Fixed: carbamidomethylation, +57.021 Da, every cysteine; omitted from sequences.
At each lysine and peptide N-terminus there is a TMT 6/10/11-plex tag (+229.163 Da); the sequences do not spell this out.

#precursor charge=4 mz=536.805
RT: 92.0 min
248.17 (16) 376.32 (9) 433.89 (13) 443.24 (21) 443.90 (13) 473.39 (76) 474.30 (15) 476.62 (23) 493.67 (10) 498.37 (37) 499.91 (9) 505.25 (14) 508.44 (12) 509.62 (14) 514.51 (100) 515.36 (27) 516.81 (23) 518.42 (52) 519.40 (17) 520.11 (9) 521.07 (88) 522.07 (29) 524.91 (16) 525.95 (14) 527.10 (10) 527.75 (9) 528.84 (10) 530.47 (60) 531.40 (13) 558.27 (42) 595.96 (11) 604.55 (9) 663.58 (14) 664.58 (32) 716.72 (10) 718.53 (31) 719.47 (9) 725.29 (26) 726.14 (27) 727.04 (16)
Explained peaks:
376.32: y1
473.39: y2
604.55: y3
718.53: y4
530.47: b5 2+
595.96: b6 2+
664.58: b7 2+
514.51: b9 3+
558.27: b10 3+
474.30: y2 isotope
719.47: y4 isotope
Matches:
  LKM[+15.9949]PDMHVNMPK: fair, 70%
  LKMPDM[+15.9949]HVNMPK: speculative, 25%
Species: Homo sapiens

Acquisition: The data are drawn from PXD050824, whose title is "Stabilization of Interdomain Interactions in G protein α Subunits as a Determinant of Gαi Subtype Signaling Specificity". Sample from Homo sapiens. Digestion protease: trypsin. Measured on Orbitrap Fusion (CID). Expect fragment mass errors of up to 0.5 m/z.